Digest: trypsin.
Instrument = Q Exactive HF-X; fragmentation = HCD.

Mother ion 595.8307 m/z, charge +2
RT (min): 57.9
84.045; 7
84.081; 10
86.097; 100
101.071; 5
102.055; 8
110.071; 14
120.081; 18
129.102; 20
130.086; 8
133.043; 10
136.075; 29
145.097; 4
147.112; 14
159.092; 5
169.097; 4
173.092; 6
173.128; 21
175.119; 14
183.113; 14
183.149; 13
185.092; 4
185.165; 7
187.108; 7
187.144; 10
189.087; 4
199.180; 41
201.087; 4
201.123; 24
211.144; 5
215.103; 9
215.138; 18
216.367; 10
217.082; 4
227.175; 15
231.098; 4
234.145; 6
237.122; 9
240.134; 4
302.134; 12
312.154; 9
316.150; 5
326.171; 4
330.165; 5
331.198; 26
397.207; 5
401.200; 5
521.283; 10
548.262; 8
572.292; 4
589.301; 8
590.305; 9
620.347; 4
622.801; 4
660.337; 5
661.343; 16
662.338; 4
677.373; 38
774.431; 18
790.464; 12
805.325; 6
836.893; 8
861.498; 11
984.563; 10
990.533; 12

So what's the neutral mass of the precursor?
Multiplying (m/z − 1.00728) by 2 gives a neutral mass of 1189.647 Da.

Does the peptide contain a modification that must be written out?
No, there is none to report.

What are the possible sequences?
VTEALGVAFQR (very high, 99%)

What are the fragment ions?
imm(E-H2O) 84.045, imm(L/I) 86.097, imm(Q) 101.071, imm(E) 102.055, imm(F) 120.081, a2 173.128, y1 175.119, b2-H2O 183.113, b2 201.123, int(TEA) 302.134, b3-H2O 312.154, b3 330.165, b4 401.200, y4 521.283, y5 620.347, y6-NH3 660.337, y6 677.373, y7 790.464, y8 861.498, y9 990.533

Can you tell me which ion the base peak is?
The peak at m/z 86.097 is assigned to imm(L/I), which represents the immonium ion of leucine or isoleucine.

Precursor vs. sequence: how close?
The deviation from the calculated m/z of 595.8300 is +1.1 ppm.

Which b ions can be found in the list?
b2, b3 and b4.

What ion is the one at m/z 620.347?
What appears at m/z 620.347 is y5, namely the last 5 residues (VAFQR), charge 1+.